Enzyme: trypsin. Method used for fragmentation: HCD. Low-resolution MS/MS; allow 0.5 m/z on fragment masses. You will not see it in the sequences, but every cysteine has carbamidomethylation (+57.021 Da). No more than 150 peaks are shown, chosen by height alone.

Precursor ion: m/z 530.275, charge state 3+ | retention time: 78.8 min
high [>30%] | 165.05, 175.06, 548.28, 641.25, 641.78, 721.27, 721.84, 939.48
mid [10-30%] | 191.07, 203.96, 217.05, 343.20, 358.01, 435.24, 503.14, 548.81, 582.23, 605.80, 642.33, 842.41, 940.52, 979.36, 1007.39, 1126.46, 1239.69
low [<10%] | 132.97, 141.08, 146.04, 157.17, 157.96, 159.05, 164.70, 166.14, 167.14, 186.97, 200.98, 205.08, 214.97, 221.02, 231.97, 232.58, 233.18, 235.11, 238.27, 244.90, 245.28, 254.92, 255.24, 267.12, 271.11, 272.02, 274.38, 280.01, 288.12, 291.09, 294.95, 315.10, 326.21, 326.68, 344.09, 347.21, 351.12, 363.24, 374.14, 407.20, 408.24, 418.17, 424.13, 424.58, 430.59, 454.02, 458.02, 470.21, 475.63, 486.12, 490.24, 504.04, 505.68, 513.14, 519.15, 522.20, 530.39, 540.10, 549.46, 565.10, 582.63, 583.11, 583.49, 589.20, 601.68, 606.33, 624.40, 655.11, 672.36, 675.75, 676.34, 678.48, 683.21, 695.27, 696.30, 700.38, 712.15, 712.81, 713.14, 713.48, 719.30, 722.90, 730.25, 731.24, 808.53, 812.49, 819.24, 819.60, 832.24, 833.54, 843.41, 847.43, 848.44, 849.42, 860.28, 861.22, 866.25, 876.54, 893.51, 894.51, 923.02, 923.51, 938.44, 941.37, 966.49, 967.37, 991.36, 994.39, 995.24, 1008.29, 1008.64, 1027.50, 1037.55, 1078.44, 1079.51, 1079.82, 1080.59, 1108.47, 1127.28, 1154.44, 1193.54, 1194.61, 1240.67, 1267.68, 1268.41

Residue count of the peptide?
A total of 12 residues.

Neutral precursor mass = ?
Mass (neutral) 1587.803 Da, computed as (m/z − 1.00728) × 3.

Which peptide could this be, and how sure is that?
FCADRPFLFFIR
Estimated probability: 99%

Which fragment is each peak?
175.06 [y1], 271.11 [y2-NH3], 280.01 [a2], 288.12 [y2], 351.12 [a3], 418.17 [y3-NH3], 435.24 [y3], 548.28 [y8++], 582.23 [y4], 605.80 [y9++], 641.25 [y10++], 695.27 [y5], 712.81 [y11-NH3++ or y11-H2O++], 721.27 [y11++], 842.41 [y6], 843.41 [y6 13C], 939.48 [y7], 940.52 [y7 13C], 1007.39 [b8], 1008.29 [b8 13C], 1154.44 [b9]

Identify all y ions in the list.
y1, y2, y3, y4, y5, y6, y7, y8, y9, y10 and y11.

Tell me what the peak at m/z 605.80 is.
The identity of the m/z 605.80 peak is y9++: the last 9 residues (DRPFLFFIR), charge 2+.